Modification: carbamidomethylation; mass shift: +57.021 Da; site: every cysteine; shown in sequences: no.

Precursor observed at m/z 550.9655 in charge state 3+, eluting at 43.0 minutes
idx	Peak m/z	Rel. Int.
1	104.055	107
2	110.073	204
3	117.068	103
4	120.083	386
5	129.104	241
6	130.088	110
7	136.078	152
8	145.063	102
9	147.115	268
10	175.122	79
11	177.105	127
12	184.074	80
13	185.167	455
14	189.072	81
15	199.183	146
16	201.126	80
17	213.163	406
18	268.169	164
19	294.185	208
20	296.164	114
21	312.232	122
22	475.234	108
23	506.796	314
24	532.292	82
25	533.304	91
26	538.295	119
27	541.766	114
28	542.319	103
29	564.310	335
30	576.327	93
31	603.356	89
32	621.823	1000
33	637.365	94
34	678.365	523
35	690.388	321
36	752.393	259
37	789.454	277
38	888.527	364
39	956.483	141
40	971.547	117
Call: [Gln->pyro-Glu]-QAIIDDGRPAVTHFK
Conf.: 99%
Runners-up: none in contention
PTMs: cyclisation to pyroglutamate on the N-terminus | Molecular formula: C74H115N21O22 | Calculated mass: 1649.8526 Da | Backbone bonds with an ion: 7 of 14 | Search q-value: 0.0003 | Observed mass: 1649.875 Da | Order not fixed by the main ion series: Q1-I3, G7-V11, T12-H13
Peak identities:
| m/z | ion |
|---|---|
| 110.073 | imm H |
| 120.083 | imm F |
| 129.104 | y1-H2O |
| 130.088 | y1-NH3 |
| 147.115 | y1 |
| 201.126 | int(VT) |
| 268.169 | a3 |
| 294.185 | y2 |
| 296.164 | b3 |
| 506.796 | y9^2 |
| 532.292 | y4 |
| 564.310 | y10^2 |
| 621.823 | y11^2 |
| 678.365 | y12^2 |
Further peaks fit a co-eluting peptide: GSGFDVYVEK (2+, m/z 550.77): b2 145.063, y4 538.295, y5 637.365, y6 752.393, y8 956.483

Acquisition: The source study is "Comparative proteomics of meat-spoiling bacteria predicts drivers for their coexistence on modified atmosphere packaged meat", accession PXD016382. The sample: material: bacterial cells; medium: meat simulation medium; time: exponential growth phase. The proteins underwent trypsin digestion. Acquisition details: instrument Q Exactive HF-X, fragmentation HCD.